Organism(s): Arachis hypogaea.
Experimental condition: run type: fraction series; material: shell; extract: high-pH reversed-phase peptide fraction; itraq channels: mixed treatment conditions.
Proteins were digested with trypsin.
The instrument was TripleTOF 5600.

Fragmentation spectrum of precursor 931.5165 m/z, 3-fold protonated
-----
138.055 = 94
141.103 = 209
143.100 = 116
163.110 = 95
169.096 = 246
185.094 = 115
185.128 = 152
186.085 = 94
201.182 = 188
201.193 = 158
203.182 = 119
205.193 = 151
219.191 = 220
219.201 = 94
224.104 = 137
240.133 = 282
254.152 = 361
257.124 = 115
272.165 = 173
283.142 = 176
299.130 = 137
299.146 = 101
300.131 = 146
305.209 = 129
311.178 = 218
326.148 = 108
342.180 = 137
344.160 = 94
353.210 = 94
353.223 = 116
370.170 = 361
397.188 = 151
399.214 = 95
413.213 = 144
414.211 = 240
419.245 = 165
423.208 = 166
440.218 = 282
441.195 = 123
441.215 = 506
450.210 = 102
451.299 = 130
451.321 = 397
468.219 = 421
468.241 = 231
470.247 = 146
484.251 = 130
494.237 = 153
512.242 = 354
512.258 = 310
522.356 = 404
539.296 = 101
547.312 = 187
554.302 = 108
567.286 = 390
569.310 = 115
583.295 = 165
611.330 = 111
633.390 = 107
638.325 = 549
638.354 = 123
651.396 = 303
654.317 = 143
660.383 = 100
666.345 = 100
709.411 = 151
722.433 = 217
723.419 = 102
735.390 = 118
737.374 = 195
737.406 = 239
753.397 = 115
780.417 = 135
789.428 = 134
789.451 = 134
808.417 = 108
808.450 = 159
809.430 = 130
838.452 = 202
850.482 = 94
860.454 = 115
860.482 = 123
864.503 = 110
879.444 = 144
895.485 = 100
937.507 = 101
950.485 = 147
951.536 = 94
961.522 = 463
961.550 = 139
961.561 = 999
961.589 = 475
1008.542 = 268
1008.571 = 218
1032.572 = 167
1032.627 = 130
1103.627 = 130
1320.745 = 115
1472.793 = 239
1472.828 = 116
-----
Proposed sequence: LASVPAGGGGAVAVAAAPSGGAAAPAAAEAK[iTRAQ8plex]
Est. probability: 90%
PTMs: an iTRAQ 8-plex tag on K31 | Elemental formula: C114[13C]7H202N35[15N]O39 | Matched intensity: 29% | Cleavages seen: 13 of 30 | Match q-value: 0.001 | Stretches of unproven order: L1-A2, V4-A11, V14-A17, P18-A22
Interpreted peaks:
y1	451.32
y2	522.36
y3	651.40
y4	722.43
y6	864.50
y7	961.56
y9	1103.63
y14	1472.79
b2	185.13
b3	272.17
b11	838.45
b12	937.51
b13	1008.54
b17	1320.75
y3-H2O	633.39
y4-NH3(2+)	353.21
b3-H2O	254.15
b4-H2O	353.22
AAP internal	240.13
GGAA internal	257.12
PSGGA internal	370.17
tag ion	305.21